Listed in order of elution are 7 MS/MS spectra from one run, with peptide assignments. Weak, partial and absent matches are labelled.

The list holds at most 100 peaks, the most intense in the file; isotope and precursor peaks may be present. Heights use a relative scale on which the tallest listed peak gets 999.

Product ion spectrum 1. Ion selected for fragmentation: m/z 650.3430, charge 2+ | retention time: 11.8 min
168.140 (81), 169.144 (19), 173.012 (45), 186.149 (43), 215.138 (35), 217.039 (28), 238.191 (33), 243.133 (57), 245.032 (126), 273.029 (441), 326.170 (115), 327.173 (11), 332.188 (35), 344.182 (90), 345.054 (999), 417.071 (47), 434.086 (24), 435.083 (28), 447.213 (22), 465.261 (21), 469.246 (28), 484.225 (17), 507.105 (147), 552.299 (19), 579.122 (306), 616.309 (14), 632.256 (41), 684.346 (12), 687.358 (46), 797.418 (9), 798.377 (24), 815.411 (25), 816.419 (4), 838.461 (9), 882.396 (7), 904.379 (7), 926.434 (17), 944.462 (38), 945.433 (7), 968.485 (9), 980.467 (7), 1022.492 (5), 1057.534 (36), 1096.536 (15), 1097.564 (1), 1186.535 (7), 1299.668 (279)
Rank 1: LELEQAFHQGK
Conf.: 90%
Other contenders: none close
Formula: C58H90N16O18
Peak annotations:
- y3, 332.188
- y4, 469.246
- y5, 616.309
- y6, 687.358
- y6^2+, 344.182
- y7, 815.411
- y8, 944.462
- y9, 1057.534
- b2, 243.133
- b6, 684.346
- b8, 968.485
- b9, 1096.536
- y7-NH3, 798.377
- y8-H2O, 926.434
- a2, 215.138
- parent, 1299.668
- y7 M+1, 816.419

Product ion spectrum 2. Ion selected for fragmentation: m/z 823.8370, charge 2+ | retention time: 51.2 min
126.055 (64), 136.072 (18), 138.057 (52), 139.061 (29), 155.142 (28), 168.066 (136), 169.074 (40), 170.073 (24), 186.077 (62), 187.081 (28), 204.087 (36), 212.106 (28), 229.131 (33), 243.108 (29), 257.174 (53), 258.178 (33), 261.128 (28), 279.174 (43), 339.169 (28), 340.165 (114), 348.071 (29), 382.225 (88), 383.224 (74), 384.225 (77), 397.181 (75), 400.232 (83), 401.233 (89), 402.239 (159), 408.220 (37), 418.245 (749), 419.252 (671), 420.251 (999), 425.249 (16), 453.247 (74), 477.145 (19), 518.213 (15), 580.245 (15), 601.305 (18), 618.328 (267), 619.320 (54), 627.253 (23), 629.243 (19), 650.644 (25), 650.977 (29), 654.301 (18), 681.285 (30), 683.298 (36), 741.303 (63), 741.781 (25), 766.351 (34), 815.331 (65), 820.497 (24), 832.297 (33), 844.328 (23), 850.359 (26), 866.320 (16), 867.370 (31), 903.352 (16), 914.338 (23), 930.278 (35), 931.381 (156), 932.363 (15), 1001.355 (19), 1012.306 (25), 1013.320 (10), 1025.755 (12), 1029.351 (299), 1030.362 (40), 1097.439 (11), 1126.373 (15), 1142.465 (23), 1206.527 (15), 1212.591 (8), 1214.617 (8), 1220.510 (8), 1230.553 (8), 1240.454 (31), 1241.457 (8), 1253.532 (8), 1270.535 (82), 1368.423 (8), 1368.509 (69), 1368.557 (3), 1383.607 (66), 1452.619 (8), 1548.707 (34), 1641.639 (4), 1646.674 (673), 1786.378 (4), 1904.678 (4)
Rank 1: unassigned

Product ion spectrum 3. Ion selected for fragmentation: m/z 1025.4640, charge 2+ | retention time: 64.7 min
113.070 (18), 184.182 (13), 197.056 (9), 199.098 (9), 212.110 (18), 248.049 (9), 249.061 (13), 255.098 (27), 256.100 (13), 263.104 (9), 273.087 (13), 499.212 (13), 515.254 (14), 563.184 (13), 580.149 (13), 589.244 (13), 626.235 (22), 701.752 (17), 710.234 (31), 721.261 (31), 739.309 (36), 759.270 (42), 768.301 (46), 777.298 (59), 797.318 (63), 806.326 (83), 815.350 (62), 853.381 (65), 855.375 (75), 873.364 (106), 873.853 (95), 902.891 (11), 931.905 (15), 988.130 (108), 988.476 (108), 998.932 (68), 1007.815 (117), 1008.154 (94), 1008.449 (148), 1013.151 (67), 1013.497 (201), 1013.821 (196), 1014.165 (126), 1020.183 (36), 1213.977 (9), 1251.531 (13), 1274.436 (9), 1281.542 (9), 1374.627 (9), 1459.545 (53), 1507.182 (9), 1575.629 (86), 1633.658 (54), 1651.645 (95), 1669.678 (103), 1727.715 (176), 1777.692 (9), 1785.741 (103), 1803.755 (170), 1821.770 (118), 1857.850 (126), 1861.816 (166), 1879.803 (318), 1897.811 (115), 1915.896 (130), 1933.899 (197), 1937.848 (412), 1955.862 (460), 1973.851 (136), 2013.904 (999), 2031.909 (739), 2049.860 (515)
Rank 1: unidentified

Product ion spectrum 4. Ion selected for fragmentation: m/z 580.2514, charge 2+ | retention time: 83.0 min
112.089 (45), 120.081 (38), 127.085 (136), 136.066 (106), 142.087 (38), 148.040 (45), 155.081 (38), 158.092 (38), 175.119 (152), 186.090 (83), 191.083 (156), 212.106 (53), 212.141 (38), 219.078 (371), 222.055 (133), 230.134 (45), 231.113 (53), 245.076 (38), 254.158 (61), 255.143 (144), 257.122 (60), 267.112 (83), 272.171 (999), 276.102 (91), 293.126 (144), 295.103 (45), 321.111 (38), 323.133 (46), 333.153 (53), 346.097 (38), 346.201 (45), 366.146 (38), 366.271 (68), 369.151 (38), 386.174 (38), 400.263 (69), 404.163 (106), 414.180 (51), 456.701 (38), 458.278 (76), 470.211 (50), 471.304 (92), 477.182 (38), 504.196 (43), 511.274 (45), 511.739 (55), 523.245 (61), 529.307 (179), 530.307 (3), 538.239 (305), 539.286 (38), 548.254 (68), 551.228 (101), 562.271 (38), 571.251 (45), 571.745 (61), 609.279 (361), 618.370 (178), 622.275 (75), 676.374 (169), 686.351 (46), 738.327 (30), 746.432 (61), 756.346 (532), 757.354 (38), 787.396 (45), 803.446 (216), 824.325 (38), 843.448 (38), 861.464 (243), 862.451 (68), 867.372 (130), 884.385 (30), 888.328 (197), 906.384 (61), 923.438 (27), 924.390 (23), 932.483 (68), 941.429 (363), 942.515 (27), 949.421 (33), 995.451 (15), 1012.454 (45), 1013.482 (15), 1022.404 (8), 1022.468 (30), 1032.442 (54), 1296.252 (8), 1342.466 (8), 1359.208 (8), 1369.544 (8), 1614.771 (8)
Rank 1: not identified

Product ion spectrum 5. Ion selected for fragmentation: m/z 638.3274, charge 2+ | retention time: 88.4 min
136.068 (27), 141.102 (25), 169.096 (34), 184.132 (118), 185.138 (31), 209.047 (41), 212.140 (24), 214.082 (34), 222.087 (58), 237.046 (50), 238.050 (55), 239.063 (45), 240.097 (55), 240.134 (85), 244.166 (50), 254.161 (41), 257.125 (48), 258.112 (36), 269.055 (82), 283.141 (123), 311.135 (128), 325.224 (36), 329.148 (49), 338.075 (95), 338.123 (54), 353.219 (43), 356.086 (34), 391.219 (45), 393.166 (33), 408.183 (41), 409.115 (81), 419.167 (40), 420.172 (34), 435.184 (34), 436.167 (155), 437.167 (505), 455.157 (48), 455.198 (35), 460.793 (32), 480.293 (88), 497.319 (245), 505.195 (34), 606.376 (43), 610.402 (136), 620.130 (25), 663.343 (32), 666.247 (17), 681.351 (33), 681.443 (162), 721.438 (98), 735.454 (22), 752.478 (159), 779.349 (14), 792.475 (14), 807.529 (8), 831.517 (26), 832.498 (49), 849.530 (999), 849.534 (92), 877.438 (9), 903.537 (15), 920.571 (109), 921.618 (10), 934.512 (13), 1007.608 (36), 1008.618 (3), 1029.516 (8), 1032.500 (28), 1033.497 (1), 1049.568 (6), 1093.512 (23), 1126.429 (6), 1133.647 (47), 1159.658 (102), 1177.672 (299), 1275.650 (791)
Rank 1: S[Phospho]TSAPAALPRPK
Conf.: 90%
Other contenders: none close
Formula: C52H91N16O19P
Peak annotations:
- y2, 244.166
- y4, 497.319
- y5, 610.402
- y6, 681.443
- y7, 752.478
- y8, 849.530
- y9, 920.571
- y9^2+, 460.793
- y10, 1007.608
- b2, 269.055
- b3, 356.086
- b7, 666.247
- b8, 779.349
- b10, 1032.500
- y4-NH3, 480.293
- y7-NH3, 735.454
- y8-NH3, 832.498
- y9-NH3, 903.537
- b3-H3PO4, 258.112
- b3-H2O, 338.075
- b4-H3PO4, 329.148
- b4-H2O, 409.115
- b8-H3PO4, 681.351
- b10-H3PO4, 934.512
- parent, 1275.650
- internal AP-CO, 141.102
- internal AP, 169.096
- internal APA, 240.134
- internal PR, 254.161
- internal PAAL, 353.219
- internal PAALPR, 606.376
- y10 M+1, 1008.618
- b10 M+1, 1033.497

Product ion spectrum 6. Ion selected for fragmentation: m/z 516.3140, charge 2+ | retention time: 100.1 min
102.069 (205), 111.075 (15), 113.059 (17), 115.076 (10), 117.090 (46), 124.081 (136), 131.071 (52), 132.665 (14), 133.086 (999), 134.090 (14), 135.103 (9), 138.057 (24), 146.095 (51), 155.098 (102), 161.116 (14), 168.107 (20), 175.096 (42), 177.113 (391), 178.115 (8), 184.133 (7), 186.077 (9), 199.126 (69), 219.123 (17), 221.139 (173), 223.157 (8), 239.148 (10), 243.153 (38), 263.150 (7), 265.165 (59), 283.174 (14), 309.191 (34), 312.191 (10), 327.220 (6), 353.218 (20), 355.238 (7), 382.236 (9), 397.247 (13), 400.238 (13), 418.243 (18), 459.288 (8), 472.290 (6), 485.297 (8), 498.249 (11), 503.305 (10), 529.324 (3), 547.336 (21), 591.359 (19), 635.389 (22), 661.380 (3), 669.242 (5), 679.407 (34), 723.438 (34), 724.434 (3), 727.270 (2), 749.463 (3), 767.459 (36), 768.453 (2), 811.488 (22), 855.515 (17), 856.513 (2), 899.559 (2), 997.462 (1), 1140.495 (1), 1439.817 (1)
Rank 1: unknown

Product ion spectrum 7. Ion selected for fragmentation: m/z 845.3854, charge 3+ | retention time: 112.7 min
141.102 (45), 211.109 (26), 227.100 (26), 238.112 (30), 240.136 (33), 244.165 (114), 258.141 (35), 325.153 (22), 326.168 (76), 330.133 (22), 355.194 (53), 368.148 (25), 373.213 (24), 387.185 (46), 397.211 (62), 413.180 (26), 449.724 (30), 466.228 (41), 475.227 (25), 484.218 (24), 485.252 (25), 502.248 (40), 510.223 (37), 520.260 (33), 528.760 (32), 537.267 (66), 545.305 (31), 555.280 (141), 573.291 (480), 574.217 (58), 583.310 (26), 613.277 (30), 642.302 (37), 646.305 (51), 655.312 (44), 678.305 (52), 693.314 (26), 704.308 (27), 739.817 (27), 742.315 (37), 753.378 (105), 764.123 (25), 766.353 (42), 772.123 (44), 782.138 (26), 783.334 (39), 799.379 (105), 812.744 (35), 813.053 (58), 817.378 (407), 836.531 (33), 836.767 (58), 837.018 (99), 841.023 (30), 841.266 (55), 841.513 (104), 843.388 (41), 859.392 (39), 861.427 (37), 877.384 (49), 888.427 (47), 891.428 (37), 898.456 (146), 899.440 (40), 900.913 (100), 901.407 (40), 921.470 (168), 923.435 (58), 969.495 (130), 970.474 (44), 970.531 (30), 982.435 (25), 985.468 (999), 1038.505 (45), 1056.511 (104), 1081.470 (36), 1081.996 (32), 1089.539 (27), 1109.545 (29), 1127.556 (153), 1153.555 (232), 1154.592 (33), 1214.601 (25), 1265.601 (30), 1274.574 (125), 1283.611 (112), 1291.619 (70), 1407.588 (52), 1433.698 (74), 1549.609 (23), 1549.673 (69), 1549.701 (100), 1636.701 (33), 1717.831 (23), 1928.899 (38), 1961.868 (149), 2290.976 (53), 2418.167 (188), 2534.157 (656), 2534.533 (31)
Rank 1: KEESVPEVASASS[Phospho]PAPAPM[Oxidation]AEEPK
Conf.: 98%
Other contenders: none close
Formula: C104H169N26O43PS
Peak annotations:
- y2, 244.165
- y3, 373.213
- y4, 502.248
- y7, 817.378
- y8, 888.427
- y9, 985.468
- y11, 1153.555
- y13, 1407.588
- y13^2+, 704.308
- y15^2+, 783.334
- y16, 1636.701
- b2, 258.141
- b3, 387.185
- b5, 573.291
- b7, 799.379
- b8, 898.456
- b8^2+, 449.724
- b9, 969.495
- b9^2+, 485.252
- b10, 1056.511
- b10^2+, 528.760
- b11, 1127.556
- b12, 1214.601
- b14^2+, 739.817
- b15, 1549.673
- b17^2+, 859.392
- b19, 1961.868
- b21^2+, 1081.470
- b22, 2290.976
- y3-H2O, 355.194
- y7-CH4SO, 753.378
- y9-CH4SO, 921.470
- y13-H3PO4^2+, 655.312
- b2-H2O, 240.136
- b5-H2O, 555.280
- b10-H2O, 1038.505
- b10-NH3^2+, 520.260
- b11-H2O, 1109.545
- b13-H3PO4, 1283.611
- b13-H3PO4^2+, 642.302
- b15-H2O^2+, 766.353
- internal AEE, 330.133
- internal PEVA, 397.211
- internal PM[Oxidation]AEE, 574.217

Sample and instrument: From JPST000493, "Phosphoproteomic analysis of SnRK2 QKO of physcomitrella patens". The study looks for phosphoproteins that act downstream of SnRK2 protein kinases in abscisic acid (ABA) signalling in the moss Physcomitrella patens. Phosphoproteomes of a SnRK2 quadruple knockout mutant were measured by label-free LC-MS/MS, presumably alongside wild type. Recorded for this sample: organism: Physcomitrella patens. Protease: trypsin. What were the spectra measured on? TripleTOF 5600.